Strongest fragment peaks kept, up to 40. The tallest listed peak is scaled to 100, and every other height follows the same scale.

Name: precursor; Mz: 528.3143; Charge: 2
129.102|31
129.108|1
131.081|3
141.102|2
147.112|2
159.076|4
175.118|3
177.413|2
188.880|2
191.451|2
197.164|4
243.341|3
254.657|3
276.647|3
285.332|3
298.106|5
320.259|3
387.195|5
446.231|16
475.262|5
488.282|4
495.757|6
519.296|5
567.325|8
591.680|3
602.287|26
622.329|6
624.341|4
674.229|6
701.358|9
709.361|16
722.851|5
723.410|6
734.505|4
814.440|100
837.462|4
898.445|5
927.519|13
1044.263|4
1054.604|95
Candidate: KILVSQPDR
Probability: 0.99
Could also be: none
PTMs: none
Formula: C46H82N14O14
Calculated monoisotopic mass: 1054.6135 Da
Explained intensity: 36%
Backbone bonds with an ion: 6 of 8
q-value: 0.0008
Neutral mass: 1054.614 Da
Order not fixed by the main ion series: S5-Q6, P7-D8
Marked peaks:
129.102|31 ?
129.108|1 ?
131.081|3 ?
141.102|2 ?
147.112|2 ?
159.076|4 ?
175.118|3 y1
177.413|2 ?
188.880|2 ?
191.451|2 ?
197.164|4 ?
243.341|3 ?
254.657|3 ?
276.647|3 ?
285.332|3 ?
298.106|5 ?
320.259|3 ?
387.195|5 y3
446.231|16 ?
475.262|5 ?
488.282|4 ?
495.757|6 ?
519.296|5 ?
567.325|8 ?
591.680|3 ?
602.287|26 y5
622.329|6 ?
624.341|4 ?
674.229|6 ?
701.358|9 y6
709.361|16 ?
722.851|5 ?
723.410|6 ?
734.505|4 ?
814.440|100 y7
837.462|4 ?
898.445|5 ?
927.519|13 y8
1044.263|4 ?
1054.604|95 ?

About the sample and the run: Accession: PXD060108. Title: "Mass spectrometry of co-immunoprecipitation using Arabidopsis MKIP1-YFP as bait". The sample derives from Arabidopsis thaliana. Recorded for this sample: strain: Col-0; extract: anti-YFP co-immunoprecipitate. Cleavage enzyme: trypsin. Instrument of acquisition: Q Exactive. Charge deconvolution was applied to those fragments whose charge was readable.